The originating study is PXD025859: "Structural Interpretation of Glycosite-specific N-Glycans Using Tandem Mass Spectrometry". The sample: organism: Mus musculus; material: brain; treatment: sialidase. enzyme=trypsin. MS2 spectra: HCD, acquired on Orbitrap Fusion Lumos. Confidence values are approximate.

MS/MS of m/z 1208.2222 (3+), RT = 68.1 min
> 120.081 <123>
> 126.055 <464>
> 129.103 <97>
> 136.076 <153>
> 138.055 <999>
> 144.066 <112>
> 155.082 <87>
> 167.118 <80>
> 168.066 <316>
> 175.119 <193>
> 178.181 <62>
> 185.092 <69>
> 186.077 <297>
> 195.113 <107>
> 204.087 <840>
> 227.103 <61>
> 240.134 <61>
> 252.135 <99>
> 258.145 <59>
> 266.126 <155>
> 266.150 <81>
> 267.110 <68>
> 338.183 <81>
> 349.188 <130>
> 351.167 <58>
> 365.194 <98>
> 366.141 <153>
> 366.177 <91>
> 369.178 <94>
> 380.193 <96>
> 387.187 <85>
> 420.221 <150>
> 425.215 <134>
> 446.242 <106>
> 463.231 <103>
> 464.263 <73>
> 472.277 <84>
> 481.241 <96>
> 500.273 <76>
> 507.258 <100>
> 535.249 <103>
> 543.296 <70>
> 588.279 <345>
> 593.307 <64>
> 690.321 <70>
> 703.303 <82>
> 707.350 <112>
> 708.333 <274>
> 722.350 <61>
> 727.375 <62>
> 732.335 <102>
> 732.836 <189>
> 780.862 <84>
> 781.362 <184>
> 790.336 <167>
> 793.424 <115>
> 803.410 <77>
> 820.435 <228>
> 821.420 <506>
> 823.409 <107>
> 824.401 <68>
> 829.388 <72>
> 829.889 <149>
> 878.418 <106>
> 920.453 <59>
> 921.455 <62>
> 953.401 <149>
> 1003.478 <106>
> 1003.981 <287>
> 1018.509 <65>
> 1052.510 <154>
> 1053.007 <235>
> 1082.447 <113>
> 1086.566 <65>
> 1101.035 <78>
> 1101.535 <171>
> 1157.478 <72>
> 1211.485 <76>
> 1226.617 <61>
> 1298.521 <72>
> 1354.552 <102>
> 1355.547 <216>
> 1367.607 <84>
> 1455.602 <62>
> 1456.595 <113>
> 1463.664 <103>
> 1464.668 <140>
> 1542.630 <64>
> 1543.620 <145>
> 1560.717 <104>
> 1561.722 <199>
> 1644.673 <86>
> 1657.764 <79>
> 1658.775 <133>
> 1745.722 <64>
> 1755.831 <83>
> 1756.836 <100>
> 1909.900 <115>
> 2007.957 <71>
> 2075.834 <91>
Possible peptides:
  HQVVQ[+0.9840]DLPPANTFVGTGDTTSTGSEQ[+0.9840]YSDYSYR 80%
  HQVVQDLPPANTFVGTGDTTSTGSEQ[+0.9840]YSDYSYR picked at isotope +1 5%
Deamidation and a 13C precursor both add about 1 Da.
Ions assigned (best match): imm. F at 120.081, imm. Y at 136.076, y1 at 175.119, internal VGT-H2O at 240.134, internal VGT at 258.145, b2 at 266.126, internal PPA at 266.150, y2 at 338.183, b3 at 365.194, internal PPAN at 380.193, y3 at 425.215, b4 at 464.263, internal PPANT at 481.241, y4 at 588.279, b5 at 593.307, b6-H2O at 690.321, y5 at 703.303, b6 at 708.333, y6 at 790.336, a7 at 793.424, b7-H2O at 803.410, b7 at 821.420, y7 at 953.401, y8 at 1082.447, b10 at 1086.566, y9 at 1211.485, y10 at 1298.521, y11 at 1355.547, y12 at 1456.595, y13 at 1543.620, y14 at 1644.673, y15 at 1745.722, y19 at 2075.834